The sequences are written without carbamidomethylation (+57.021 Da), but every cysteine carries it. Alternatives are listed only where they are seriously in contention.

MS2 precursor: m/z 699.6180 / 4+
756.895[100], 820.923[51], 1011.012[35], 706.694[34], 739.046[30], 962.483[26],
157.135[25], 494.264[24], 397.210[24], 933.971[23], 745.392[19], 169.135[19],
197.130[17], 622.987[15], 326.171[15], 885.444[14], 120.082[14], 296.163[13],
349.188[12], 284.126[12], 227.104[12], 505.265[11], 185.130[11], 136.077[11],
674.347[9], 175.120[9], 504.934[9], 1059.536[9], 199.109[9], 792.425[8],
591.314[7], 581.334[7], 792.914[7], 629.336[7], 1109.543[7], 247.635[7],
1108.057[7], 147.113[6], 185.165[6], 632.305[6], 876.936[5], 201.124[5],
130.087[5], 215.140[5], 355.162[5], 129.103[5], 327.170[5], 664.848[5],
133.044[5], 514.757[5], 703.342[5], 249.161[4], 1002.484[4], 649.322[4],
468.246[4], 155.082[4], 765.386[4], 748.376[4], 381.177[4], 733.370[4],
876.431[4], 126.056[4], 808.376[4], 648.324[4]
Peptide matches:
1. ALPVEAPPPGPEGAPSAPRPVPGACFTR [secure, 99%]
Modified residues: only the fixed ones | Elemental formula: C125H195N35O36S | Calculated monoisotopic mass: 2794.4225 Da | Precursor mass error: +7.3 ppm | Share of listed intensity explained: 82% | From protein: Protein adenylyltransferase SelO, mitochondrial (SELENOO, Q9BVL4) | Residues: 57-84 | Organism: Homo sapiens | Observed mass: 2794.443 Da | Residues the ladder does not order: A1-L2, P3-A6, P15-S16, P18-V21, P22-T27
Interpreted peaks: {"y1": 175.12, "y7": 808.38, "y11^2": 629.34, "y12^2": 664.85, "y14^2": 756.90, "y14^3": 504.93, "y15^2": 792.43, "y16^2": 820.92, "y17^2": 885.44, "y18^2": 933.97, "y18^3": 622.99, "y19^2": 962.48, "y20^2": 1011.01, "y20^3": 674.35, "y21^2": 1059.54, "y21^3": 706.69, "y22^2": 1108.06, "y22^3": 739.05, "b2": 185.13, "b6": 581.33, "y14-17^2": 748.38, "y17-18^2": 876.43, "y17-17^2": 876.94, "y20-17^2": 1002.48, "a2": 157.14, "internal PG": 155.08, "internal PV-28": 169.14, "internal PV": 197.13, "internal PE-28": 199.11, "internal PE": 227.10, "internal GPE": 284.13, "internal PVE": 326.17, "internal APSA": 327.17, "internal PPPG": 349.19, "internal PEGA": 355.16, "internal PGPE": 381.18, "internal PVEA": 397.21, "internal PVEAP": 494.26, "internal PVEAPP": 591.31, "imm. F": 120.08, "imm. C(cam)": 133.04, "y14^3 13C": 505.27}

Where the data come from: Source organism: Homo sapiens. Recorded for this sample: method: Q Exactive, LC-MS/MS. Peptides were produced with trypsin as the protease. Peptide fragmentation: HCD.